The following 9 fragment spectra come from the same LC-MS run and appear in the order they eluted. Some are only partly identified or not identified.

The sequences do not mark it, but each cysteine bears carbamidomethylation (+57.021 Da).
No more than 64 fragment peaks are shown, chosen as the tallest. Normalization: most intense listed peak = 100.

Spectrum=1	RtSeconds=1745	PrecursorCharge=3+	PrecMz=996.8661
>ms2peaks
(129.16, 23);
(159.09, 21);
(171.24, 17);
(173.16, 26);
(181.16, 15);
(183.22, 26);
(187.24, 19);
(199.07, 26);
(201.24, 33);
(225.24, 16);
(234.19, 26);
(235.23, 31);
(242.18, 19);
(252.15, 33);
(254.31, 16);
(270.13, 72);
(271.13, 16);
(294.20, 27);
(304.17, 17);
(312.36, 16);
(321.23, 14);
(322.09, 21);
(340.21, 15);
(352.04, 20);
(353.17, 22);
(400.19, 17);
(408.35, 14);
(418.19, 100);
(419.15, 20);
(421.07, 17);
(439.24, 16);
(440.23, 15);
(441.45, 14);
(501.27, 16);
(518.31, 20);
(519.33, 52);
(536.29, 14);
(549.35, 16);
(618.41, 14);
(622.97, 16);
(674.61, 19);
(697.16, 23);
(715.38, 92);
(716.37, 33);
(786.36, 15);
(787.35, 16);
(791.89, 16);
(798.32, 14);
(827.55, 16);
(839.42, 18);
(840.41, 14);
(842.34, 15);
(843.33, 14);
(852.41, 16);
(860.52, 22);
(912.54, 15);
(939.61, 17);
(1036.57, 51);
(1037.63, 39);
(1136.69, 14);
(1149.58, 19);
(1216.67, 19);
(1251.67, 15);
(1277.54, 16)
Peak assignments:
y2: 234.19
y3: 321.23
y4: 418.19
y5: 519.33
y6: 618.41
y7: 715.38
y8: 852.41
y9: 939.61
y10: 1036.57
y11: 1149.58
y15++: 786.36
b2: 201.24
y1-H2O: 129.16
y3-NH3: 304.17
y5-H2O: 501.27
b2-H2O: 183.22
b3-H2O: 270.13
a2: 173.16
y4 13C: 419.15
y7 13C: 716.37
y10 13C: 1037.63
Candidate: VTSVGNPTIKPHSVPSHTLPSHPVTPSSK, good
Modifications: none
Share of listed intensity explained: 48%
Cleavages seen: 12 of 28
Protein match: Rho guanine nucleotide exchange factor 7 (ARHGEF7, Q14155)
Taxon: Homo sapiens

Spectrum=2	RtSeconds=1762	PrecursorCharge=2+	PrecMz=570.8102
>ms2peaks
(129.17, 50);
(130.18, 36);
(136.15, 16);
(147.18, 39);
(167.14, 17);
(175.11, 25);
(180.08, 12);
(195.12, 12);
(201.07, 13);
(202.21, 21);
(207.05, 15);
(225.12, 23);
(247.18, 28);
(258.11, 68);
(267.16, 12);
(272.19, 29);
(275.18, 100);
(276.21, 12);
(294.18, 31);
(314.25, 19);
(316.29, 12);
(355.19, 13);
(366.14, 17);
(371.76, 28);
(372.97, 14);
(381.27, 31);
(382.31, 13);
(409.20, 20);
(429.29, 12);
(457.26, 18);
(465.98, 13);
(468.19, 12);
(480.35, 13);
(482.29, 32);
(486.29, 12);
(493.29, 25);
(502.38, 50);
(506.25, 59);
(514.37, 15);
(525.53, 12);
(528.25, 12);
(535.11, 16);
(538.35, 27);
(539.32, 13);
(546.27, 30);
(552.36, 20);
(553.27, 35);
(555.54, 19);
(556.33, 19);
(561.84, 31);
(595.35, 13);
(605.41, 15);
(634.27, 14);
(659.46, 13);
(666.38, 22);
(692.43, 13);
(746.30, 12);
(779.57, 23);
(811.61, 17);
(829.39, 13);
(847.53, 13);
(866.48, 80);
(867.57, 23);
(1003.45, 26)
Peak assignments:
y1: 147.18
y2: 294.18
y3: 381.27
y4: 482.29
y5: 595.35
y6: 666.38
y7: 779.57
y8: 866.48
y9: 1003.45
y9++: 502.38
b2: 275.18
b5: 546.27
b6: 659.46
b8: 847.53
y1-H2O: 129.17
b4-H2O: 457.26
b5-H2O: 528.25
b8-H2O: 829.39
a2: 247.18
prec-H2O++: 561.84
y8 13C: 867.57
Candidate: HHSLALTSFK, firm
Modifications: none
Share of listed intensity explained: 45%
Cleavages seen: 9 of 9
Protein match: tRNA-splicing endonuclease subunit Sen34 (TSEN34, Q9BSV6)
Taxon: Homo sapiens

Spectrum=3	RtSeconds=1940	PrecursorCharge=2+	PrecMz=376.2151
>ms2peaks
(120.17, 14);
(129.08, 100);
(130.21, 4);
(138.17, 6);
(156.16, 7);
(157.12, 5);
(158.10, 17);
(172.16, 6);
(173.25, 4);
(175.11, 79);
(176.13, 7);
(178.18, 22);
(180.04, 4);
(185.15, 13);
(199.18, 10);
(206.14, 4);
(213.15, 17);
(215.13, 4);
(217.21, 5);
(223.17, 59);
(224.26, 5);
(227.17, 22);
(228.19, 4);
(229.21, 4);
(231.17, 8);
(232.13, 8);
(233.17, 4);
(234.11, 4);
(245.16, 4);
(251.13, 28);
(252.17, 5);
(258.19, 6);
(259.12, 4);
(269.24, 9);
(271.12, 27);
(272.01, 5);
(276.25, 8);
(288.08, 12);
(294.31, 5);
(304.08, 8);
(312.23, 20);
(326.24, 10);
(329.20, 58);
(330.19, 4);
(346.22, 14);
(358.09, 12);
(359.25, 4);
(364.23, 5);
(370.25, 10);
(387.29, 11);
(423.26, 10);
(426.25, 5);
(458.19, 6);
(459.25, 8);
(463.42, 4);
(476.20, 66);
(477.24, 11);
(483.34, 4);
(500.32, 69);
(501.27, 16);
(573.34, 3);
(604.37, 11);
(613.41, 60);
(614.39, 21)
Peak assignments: -
Candidate: unknown

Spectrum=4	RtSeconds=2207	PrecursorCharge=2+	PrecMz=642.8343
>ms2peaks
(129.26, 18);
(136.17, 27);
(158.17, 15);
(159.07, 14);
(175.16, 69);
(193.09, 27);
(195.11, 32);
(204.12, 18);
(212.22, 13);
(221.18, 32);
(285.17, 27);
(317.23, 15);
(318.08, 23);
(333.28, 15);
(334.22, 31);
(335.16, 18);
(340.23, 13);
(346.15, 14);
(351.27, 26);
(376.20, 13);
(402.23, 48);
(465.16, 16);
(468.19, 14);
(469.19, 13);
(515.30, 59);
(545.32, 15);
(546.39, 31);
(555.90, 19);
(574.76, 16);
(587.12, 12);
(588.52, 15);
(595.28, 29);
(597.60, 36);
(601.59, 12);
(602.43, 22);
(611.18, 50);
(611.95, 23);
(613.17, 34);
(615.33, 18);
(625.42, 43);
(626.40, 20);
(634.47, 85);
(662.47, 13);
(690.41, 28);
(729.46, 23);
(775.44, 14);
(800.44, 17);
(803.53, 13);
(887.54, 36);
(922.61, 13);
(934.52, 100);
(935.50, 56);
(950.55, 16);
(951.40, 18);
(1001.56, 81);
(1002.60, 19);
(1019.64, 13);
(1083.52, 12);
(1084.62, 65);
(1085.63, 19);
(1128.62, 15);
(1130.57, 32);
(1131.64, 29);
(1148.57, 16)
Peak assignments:
y1: 175.16
y2: 335.16
y4: 595.28
y7: 934.52
b2: 195.11
b3: 351.27
b6: 690.41
b7: 803.53
b7++: 402.23
b8: 950.55
y1-NH3: 158.17
y2-H2O: 317.23
b3-H2O: 333.28
b3-NH3: 334.22
a7: 775.44
y7 13C: 935.50
Candidate: HGRPLELFCR, firm
Modifications: only the fixed ones
Share of listed intensity explained: 30%
Cleavages seen: 6 of 9
Protein match: E3 ubiquitin-protein ligase TRIM65 (TRIM65, Q6PJ69)
Taxon: Homo sapiens

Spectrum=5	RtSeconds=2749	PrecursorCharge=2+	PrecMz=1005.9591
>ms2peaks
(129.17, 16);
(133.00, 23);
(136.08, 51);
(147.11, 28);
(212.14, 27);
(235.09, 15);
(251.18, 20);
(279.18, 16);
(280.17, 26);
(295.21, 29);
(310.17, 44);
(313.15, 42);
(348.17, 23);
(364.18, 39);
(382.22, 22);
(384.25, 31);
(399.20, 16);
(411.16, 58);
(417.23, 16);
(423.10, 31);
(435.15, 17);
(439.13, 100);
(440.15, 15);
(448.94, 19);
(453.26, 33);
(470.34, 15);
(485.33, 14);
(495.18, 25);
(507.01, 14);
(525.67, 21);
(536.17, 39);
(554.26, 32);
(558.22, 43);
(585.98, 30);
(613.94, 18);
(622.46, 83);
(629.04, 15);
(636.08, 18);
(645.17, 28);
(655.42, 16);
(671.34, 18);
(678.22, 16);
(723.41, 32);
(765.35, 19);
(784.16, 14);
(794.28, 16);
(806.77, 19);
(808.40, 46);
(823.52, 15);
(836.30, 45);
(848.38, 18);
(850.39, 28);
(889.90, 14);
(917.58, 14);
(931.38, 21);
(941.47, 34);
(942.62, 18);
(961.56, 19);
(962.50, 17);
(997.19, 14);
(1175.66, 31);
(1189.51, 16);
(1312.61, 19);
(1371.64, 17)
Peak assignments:
y1: 147.11
y2: 310.17
y5: 622.46
y6: 723.41
y7: 794.28
y8: 931.38
y10: 1175.66
y11: 1312.61
b2: 279.18
b3: 439.13
b6: 836.30
y1-H2O: 129.17
b11-H2O: 1371.64
a2: 251.18
a4: 558.22
a5: 671.34
a9: 1189.51
a3 or y3: 411.16
prec-H2O++: 997.19
b3 13C: 440.15
Candidate: YDCFLHPFHATPNTYK, firm
Modifications: only the fixed ones
Share of listed intensity explained: 39%
Cleavages seen: 10 of 15
Protein match: Histone-lysine N-methyltransferase EZH2 (EZH2, Q15910)
Taxon: Homo sapiens

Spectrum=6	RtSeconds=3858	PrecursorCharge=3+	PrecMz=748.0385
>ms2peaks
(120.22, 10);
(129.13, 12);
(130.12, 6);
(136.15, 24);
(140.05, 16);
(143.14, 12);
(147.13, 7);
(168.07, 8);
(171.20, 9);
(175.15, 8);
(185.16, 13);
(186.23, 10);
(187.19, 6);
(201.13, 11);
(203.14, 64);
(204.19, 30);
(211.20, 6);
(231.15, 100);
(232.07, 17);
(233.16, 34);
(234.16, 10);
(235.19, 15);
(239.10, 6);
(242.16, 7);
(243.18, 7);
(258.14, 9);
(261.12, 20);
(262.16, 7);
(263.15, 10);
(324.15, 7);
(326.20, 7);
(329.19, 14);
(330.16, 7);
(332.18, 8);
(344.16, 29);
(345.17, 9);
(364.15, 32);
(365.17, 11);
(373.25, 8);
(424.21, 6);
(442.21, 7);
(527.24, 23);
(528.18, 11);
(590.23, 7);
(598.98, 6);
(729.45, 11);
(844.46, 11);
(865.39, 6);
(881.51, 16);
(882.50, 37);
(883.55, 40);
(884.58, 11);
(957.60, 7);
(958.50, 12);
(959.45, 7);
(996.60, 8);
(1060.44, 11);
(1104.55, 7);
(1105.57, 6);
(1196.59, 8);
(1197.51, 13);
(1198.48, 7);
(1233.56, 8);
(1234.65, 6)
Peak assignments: -
Candidate: no reliable match

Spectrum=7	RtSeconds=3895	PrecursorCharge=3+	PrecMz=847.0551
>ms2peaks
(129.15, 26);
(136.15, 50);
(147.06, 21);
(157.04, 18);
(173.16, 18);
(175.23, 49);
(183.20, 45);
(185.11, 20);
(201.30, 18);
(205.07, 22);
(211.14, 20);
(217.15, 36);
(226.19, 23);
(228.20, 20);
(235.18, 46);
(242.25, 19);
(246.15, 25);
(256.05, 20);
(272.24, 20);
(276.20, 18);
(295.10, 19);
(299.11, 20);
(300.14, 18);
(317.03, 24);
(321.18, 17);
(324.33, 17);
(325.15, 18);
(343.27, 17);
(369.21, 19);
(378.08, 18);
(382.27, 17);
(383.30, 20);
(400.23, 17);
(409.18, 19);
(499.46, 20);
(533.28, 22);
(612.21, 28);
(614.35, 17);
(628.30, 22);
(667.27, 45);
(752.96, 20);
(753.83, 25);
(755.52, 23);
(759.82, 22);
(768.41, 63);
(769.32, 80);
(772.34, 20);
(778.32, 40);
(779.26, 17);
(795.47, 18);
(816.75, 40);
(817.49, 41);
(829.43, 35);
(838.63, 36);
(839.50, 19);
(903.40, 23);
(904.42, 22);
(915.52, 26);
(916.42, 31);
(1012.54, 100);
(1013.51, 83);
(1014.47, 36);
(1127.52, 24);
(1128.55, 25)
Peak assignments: -
Candidate: no confident match

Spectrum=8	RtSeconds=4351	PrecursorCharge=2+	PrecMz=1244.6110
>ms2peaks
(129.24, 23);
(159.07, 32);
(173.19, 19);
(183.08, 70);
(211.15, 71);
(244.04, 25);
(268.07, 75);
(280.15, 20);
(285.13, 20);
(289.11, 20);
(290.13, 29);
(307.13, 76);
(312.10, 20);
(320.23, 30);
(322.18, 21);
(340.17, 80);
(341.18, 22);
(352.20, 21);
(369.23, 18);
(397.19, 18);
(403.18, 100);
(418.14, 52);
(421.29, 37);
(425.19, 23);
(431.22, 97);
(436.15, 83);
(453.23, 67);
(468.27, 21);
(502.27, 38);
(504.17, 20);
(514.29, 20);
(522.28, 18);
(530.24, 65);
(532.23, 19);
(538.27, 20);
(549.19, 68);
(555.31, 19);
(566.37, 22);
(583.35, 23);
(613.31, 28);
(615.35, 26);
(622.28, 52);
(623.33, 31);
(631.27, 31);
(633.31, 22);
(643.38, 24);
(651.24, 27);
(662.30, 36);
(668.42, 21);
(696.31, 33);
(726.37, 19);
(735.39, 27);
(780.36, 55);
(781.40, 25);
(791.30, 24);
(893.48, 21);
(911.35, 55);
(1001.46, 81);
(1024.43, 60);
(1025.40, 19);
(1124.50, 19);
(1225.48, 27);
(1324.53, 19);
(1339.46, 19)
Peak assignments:
y2: 307.13
y3: 436.15
y4: 622.28
y5: 735.39
y8: 1124.50
y9: 1225.48
y10: 1324.53
b5: 468.27
b6: 631.27
y2-H2O: 289.11
y2-NH3: 290.13
b2-H2O: 183.08
b3-H2O: 280.15
b6-H2O: 613.31
a2: 173.19
Imm-W: 159.07
Candidate: VTPLGYVLPSHVTEEMLWECK, good
Modifications: only the fixed ones
Share of listed intensity explained: 25%
Cleavages seen: 9 of 20
Protein match: Transcriptional regulator QRICH1 (QRICH1, Q2TAL8)
Taxon: Homo sapiens

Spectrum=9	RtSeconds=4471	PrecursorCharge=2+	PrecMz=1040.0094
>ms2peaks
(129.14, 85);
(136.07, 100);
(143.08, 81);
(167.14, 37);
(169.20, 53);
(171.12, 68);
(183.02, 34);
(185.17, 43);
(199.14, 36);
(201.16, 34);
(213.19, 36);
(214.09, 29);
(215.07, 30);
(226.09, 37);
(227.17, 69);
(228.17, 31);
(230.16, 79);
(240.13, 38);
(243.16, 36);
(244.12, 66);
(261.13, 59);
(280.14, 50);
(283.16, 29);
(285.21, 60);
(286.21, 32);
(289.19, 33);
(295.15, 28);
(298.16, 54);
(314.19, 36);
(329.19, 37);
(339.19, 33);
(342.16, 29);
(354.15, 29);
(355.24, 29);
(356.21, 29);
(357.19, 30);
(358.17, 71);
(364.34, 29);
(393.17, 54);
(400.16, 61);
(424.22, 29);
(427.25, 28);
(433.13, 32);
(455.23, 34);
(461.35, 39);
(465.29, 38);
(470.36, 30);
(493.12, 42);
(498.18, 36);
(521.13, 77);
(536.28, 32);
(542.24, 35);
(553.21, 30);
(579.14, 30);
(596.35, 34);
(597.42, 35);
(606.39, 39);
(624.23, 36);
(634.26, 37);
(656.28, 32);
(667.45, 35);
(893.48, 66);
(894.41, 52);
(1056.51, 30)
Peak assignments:
y4: 536.28
y5: 667.45
y7: 893.48
y8: 1056.51
b2: 171.12
b3: 285.21
b4: 400.16
y1-H2O: 129.14
y3-NH3: 356.21
a2: 143.08
Imm-Y: 136.07
Candidate: AVNDYPSLYYPEMYILK, good
Modifications: none
Share of listed intensity explained: 24%
Cleavages seen: 7 of 16
Protein match: M-phase inducer phosphatase 2 (CDC25B, P30305)
Taxon: Homo sapiens

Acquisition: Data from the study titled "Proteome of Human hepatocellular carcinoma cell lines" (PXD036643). Source species: Homo sapiens. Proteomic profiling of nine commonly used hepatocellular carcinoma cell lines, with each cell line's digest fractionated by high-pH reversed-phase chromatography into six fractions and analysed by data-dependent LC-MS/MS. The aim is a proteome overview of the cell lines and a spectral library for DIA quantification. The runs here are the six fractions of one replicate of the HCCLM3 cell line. The sample: run type: fraction series; strain: HCCLM3; material: cultured cells; health: hepatocellular carcinoma; medium: DMEM with 10% fetal bovine serum; extract: whole-cell lysate tryptic peptides, high-pH reversed-phase fractionated; fraction: 6. Peptides were produced with trypsin as the protease. Spectra were recorded on Q Exactive HF using HCD fragmentation. Expect fragment mass errors of up to 0.5 m/z.